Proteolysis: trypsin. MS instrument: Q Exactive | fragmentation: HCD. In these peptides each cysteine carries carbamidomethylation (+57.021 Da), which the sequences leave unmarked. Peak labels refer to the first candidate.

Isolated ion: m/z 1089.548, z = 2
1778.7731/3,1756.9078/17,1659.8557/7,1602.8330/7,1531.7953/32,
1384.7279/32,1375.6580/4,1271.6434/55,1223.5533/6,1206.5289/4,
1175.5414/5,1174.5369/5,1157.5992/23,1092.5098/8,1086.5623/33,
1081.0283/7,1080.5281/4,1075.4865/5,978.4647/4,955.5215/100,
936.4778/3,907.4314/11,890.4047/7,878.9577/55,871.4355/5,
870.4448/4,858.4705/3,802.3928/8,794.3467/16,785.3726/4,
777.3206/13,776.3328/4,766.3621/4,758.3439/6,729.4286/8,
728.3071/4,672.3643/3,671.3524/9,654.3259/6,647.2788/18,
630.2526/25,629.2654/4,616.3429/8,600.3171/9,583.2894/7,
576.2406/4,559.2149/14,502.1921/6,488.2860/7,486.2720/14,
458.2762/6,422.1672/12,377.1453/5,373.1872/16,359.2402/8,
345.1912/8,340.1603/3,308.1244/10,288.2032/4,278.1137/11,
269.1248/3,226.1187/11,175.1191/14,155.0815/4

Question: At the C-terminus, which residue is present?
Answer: Arginine, written R.

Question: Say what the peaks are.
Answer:
ion	m/z
y1 +R	175.1191
y2 +L	288.2032
y3 +A	359.2402
y4 +E	488.2860
y5 +Q	616.3429
y6 +L	729.4286
y7 +E	858.4705
y8 +P	955.5215
y9 +M	1086.5623
y10 +A	1157.5992
y11 +N	1271.6434
y12 +I	1384.7279
y13 +F	1531.7953
y14 +A	1602.8330
y15 +G	1659.8557
y16 +P	1756.9078
y16 2+	878.9577
b3 +SGY	308.1244
b4 +N	422.1672
b6 +PG	576.2406
b7 +A	647.2788
b8 +F	794.3467
b9 +I	907.4314
b11 +NA	1092.5098
b12 +M	1223.5533
y16-NH3 2+	870.4448
b5-NH3	502.1921
b6-NH3	559.2149
b7-H2O	629.2654
b7-NH3	630.2526
b8-H2O	776.3328
b8-NH3	777.3206
b9-NH3	890.4047
b11-NH3	1075.4865
b12-NH3	1206.5289
p-H2O 2+	1080.5281
p-NH3 2+	1081.0283
int PG	155.0815
int PGA	226.1187
int NPG	269.1248
int YN	278.1137
int NPGA	340.1603
int PGAF	373.1872
int PGAFI	486.2720
int PGAFIN	600.3171

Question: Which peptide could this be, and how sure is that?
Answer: SGYNPGAFINAMPELQEALR [90%]

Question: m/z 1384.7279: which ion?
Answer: The identity of the m/z 1384.7279 peak is y12: the last 12 residues (INAMPELQEALR), charge 1+.

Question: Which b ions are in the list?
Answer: b3, b4, b6, b7, b8, b9, b11 and b12.

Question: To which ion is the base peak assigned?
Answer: The peak at m/z 955.5215 comes from y8, that is, the last 8 residues (PELQEALR), charge 1+.

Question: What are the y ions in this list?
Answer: y1, y2, y3, y4, y5, y6, y7, y8, y9, y10, y11, y12, y13, y14, y15 and y16.